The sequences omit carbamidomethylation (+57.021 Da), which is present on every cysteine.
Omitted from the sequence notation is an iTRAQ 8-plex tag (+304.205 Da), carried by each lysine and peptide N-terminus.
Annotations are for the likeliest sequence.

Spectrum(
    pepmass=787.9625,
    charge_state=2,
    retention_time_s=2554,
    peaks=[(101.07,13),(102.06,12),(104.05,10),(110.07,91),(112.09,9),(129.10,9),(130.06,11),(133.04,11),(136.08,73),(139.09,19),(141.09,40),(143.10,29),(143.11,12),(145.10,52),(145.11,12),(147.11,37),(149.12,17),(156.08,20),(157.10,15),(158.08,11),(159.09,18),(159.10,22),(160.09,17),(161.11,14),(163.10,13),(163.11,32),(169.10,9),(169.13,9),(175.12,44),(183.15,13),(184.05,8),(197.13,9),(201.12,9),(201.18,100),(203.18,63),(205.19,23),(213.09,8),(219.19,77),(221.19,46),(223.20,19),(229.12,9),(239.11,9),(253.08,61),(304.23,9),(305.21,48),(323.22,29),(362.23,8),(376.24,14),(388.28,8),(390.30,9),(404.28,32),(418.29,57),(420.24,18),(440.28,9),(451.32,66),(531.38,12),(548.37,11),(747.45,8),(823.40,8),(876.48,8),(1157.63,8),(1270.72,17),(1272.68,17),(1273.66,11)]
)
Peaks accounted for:
y1 +K 451.32
y7 1157.63
b1 +L 418.29
b2 +I 531.38
b4 +TD 747.45
a1 390.30
immonium E 102.06
cleaved tag 305.21
Match: LITDEFTK, probability 90%
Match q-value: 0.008
Protein match: Uncharacterized protein (C7M84_015402, A0A3R7MP64)
Protein's organism: Penaeus vannamei

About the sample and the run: Sample organism: Penaeus vannamei. Sample conditions: material: hepatopancreas; treatment: white spot syndrome virus infection; time: 12 h post infection. Proteins were subjected to digestion with trypsin. Instrument of acquisition: Q Exactive HF.